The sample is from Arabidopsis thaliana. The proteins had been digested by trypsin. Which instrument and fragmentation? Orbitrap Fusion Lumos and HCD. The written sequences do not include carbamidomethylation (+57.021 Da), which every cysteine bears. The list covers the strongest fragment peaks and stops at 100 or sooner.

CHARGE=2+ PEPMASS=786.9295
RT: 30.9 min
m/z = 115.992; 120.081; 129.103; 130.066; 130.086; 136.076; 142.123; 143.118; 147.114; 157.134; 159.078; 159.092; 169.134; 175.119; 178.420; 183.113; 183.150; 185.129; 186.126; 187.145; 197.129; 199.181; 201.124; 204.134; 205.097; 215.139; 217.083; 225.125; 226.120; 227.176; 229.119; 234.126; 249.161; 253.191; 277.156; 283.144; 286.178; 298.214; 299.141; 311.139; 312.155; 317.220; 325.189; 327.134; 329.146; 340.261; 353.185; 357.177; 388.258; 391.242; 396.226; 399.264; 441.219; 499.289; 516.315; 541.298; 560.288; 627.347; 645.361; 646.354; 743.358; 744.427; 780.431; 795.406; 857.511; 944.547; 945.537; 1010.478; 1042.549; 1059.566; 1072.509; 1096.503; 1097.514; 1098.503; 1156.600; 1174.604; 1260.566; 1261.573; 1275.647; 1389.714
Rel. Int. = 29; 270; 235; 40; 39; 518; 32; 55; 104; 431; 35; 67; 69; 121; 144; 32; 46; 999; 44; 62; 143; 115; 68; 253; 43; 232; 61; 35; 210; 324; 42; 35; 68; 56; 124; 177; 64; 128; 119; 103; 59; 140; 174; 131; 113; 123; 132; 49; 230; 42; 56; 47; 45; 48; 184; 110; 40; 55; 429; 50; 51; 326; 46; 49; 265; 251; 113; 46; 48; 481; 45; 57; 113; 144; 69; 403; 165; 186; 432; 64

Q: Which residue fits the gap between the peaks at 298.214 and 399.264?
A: With a residue mass of 101.048, threonine (T) matches the gap of 101.050.

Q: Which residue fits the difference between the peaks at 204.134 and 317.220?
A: The gap equals 113.086 and corresponds to leucine or isoleucine (L/I), which has a residue mass of 113.084.

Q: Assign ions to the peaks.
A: y1-H2O 129.103, y1-NH3 130.086, y1 147.114, a2 157.134, internal SI-H2O 183.113, b2 185.129, y2-H2O 186.126, internal LT-CO 187.145, internal LT-H2O 197.129, internal SI 201.124, y2 204.134, internal LT 215.139, internal TD 217.083, internal VE 229.119, internal ALT 286.178, b3 298.214, internal EQA-H2O 311.139, y3 317.220, internal EQA 329.146, internal VEQ 357.177, y4 388.258, b4 399.264, y5-NH3 499.289, y5 516.315, y6-H2O 627.347, y6 645.361, y7 744.427, y8 857.511, y9 944.547, y10-NH3 1042.549, y10 1059.566, y11-H2O 1156.600, y11 1174.604, y12 1275.647

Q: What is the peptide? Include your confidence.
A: IALTDN(deam)SIVEQALGK
How sure: firm, 98%

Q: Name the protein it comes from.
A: Large ribosomal subunit protein uL30y (RPL7B, P60040), residues 161 to 175.